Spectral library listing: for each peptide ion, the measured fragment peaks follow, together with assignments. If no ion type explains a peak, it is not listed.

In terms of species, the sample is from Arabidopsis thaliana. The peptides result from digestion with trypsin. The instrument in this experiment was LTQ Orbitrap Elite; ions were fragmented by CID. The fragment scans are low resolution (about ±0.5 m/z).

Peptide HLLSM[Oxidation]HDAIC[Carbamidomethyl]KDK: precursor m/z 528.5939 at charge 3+
-----
223.30 / 23 a2
234.26 / 16 b2-NH3
251.25 / 28 b2
493.96 / 8 y8^2+
522.59 / 100 parent-H2O^3+
658.57 / 47 y11-H2O^2+
662.02 / 10 b11^2+
663.41 / 7 y5
667.36 / 98 y11^2+
719.37 / 28 b12^2+
724.23 / 25 y12^2+
734.60 / 28 y6
849.63 / 21 y7
1220.88 / 5 y10
-----
Confidence in the match: very high